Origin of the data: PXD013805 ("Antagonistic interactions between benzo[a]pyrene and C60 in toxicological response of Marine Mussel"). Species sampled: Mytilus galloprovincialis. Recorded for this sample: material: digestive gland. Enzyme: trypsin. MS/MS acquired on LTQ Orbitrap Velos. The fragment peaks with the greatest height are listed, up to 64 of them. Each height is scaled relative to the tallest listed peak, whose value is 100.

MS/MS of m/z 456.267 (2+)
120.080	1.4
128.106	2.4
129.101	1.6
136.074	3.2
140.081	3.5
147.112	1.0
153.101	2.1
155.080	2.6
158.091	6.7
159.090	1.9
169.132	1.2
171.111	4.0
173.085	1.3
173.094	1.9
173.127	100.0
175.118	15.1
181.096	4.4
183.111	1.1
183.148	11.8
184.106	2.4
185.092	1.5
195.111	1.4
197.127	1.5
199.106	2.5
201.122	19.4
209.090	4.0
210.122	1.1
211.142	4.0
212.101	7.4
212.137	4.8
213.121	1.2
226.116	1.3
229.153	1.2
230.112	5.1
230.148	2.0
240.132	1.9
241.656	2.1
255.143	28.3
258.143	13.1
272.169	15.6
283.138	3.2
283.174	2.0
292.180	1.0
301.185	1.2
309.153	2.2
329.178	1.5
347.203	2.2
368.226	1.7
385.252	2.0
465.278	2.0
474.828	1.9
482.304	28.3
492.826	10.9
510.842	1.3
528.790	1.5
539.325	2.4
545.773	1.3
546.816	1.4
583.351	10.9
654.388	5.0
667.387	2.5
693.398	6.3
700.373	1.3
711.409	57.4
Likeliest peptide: SLGATPLPR, very strong
PTMs: none | Intensity explained: 83% | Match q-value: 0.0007 | Protein: T-complex protein 1 subunit theta (MGAL_10B079740, A0A8B6CDY5) | Location: 327-335 | Taxon: Mytilus galloprovincialis | Observed mass: 910.519 Da | Order not fixed by the main ion series: S1-L2
Assignments:
| m/z | ion |
|---|---|
| 175.12 | y1 |
| 272.17 | y2 |
| 385.25 | y3 |
| 482.30 | y4 |
| 241.66 | y4^2 |
| 583.35 | y5 |
| 292.18 | y5^2 |
| 654.39 | y6 |
| 711.41 | y7 |
| 201.12 | b2 |
| 258.14 | b3 |
| 329.18 | b4 |
| 158.09 | y1-NH3 |
| 255.14 | y2-NH3 |
| 368.23 | y3-NH3 |
| 465.28 | y4-NH3 |
| 283.17 | y5-H2O^2 |
| 693.40 | y7-H2O |
| 347.20 | y7-H2O^2 |
| 183.11 | b2-H2O |
| 240.13 | b3-H2O |
| 173.13 | a2 |
| 230.15 | a3 |
| 301.19 | a4 |
| 171.11 | internal LG |
| 181.10 | internal TP-H2O |
| 183.15 | internal PL-CO |
| 199.11 | internal TP |
| 211.14 | internal PL |
| 212.10 | internal GAT-H2O |
| 230.11 | internal GAT |